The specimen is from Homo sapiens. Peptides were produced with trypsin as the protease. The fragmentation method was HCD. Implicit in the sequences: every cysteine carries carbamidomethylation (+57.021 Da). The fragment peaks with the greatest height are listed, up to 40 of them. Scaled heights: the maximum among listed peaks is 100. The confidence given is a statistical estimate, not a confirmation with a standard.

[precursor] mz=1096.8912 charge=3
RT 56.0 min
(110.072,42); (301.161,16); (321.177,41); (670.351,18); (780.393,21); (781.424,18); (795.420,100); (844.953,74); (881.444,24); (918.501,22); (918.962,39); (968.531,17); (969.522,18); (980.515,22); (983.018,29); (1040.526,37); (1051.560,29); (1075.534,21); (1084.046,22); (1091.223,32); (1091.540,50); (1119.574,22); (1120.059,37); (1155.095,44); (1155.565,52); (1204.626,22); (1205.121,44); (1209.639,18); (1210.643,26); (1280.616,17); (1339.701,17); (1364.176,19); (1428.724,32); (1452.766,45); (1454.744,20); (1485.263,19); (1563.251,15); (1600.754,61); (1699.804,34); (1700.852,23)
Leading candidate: GSRPSAEGLLLEELHVFEDSAAVTSMQISSK
P(correct): 99%
Modifications: none | Elemental formula: C141H230N38O50S | Error: +5.3 ppm | Cleavages seen: 17 of 30 | Measured neutral mass: 3287.652 Da | Order not fixed by the main ion series: G1-R3, P4-L10, L11-E12, S25-M26, Q27-I28, S29-K31
What each peak is: Imm-H = 110.072; b(3) = 301.161; y(3) = 321.177; b(13)^2 = 670.351; y(7) = 780.393; b(15)^2 = 795.420; b(16)^2 = 844.953; y(8) = 881.444; b(17)^2 = 918.501; y(17)^2 = 918.962; b(10) = 968.531; y(9) = 980.515; b(18)^2 = 983.018; b(19)^2 = 1040.526; y(10) = 1051.560; b(20)-17^2 = 1075.534; b(20)^2 = 1084.046; precursor-17^3 = 1091.223; b(21)^2 = 1119.574; b(22)^2 = 1155.095; b(23)^2 = 1204.626; b(23)^2+i = 1205.121; y(12) = 1209.639; b(12) = 1210.643; b(13) = 1339.701; b(26)^2 = 1364.176; b(14) = 1452.766; b(30)-17^2 = 1563.251; y(15) = 1600.754; y(16) = 1699.804